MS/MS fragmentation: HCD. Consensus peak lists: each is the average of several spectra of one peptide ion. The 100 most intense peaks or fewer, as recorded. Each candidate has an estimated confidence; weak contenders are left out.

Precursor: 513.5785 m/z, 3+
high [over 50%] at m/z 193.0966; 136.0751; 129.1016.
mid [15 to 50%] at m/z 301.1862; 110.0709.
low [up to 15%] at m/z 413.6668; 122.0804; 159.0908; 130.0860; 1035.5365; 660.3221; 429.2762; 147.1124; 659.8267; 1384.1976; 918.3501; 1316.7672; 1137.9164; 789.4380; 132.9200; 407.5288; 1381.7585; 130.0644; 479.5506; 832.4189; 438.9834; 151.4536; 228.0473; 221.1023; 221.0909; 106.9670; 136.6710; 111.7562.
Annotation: immonium H at 110.0709, y1-18 at 129.1016, y1-17 at 130.0860, immonium Y at 136.0751, y1 at 147.1124, immonium W at 159.0908, a2 at 193.0966, b2 at 221.0909, y3 at 301.1862, y4 at 429.2762, y10^2+ at 659.8267, y10^2+ iso1 at 660.3221
Sequence: GYM[Oxidation]HWYQQKPGK (low) / GYMHW[Oxidation]YQQKPGK (very low) / GYMH[Oxidation]WYQQKPGK (very low)
The fragments leave the site open.